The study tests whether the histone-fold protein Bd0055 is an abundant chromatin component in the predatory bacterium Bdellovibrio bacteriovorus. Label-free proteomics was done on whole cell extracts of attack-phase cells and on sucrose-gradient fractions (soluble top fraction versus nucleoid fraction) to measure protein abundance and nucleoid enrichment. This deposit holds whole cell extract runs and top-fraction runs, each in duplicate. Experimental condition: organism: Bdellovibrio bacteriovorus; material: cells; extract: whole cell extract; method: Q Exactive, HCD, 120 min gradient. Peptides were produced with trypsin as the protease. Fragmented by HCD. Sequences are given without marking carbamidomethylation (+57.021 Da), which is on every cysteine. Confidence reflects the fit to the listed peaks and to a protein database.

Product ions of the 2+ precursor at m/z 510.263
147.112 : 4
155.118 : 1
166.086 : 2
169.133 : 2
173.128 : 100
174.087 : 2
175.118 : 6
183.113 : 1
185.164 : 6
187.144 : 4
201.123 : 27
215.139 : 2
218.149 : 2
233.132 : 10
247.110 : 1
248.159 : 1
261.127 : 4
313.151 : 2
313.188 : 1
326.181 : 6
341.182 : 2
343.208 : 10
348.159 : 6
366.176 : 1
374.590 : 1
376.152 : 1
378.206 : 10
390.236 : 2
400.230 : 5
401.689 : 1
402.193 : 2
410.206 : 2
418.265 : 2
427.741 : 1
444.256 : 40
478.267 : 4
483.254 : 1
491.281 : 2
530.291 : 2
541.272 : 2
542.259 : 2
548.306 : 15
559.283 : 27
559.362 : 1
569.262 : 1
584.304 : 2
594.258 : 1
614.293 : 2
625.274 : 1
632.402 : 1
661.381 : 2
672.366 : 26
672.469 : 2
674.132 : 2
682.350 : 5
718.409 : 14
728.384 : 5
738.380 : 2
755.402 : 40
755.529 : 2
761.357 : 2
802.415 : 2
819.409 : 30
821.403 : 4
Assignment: TVM(ox)LDTPAR
Estimated confidence: secure, 99%
Share of listed intensity explained: 75%
Bond coverage: 6 of 8
Protein's organism: Bdellovibrio bacteriovorus
Precursor neutral mass: 1018.511 Da
Matched peaks:
147.112 : 4 ?
155.118 : 1 ?
166.086 : 2 ?
169.133 : 2 ?
173.128 : 100 a2
174.087 : 2 ?
175.118 : 6 y1
183.113 : 1 b2-H2O
185.164 : 6 ?
187.144 : 4 ?
201.123 : 27 b2
215.139 : 2 ?
218.149 : 2 ?
233.132 : 10 M(ox)L-CO internal
247.110 : 1 VM(ox) internal
248.159 : 1 ?
261.127 : 4 M(ox)L internal
313.151 : 2 ?
313.188 : 1 ?
326.181 : 6 y3-NH3
341.182 : 2 ?
343.208 : 10 y3
348.159 : 6 b3
366.176 : 1 ?
374.590 : 1 ?
376.152 : 1 M(ox)LD internal
378.206 : 10 y7-CH4SO++
390.236 : 2 ?
400.230 : 5 ?
401.689 : 1 y7-NH3++
402.193 : 2 ?
410.206 : 2 y7++
418.265 : 2 ?
427.741 : 1 ?
444.256 : 40 y4
478.267 : 4 ?
483.254 : 1 ?
491.281 : 2 ?
530.291 : 2 ?
541.272 : 2 y5-H2O
542.259 : 2 y5-NH3
548.306 : 15 ?
559.283 : 27 y5
559.362 : 1 ?
569.262 : 1 ?
584.304 : 2 ?
594.258 : 1 ?
614.293 : 2 ?
625.274 : 1 ?
632.402 : 1 ?
661.381 : 2 ?
672.366 : 26 y6
672.469 : 2 ?
674.132 : 2 ?
682.350 : 5 ?
718.409 : 14 ?
728.384 : 5 ?
738.380 : 2 ?
755.402 : 40 y7-CH4SO
755.529 : 2 ?
761.357 : 2 ?
802.415 : 2 ?
819.409 : 30 y7
821.403 : 4 ?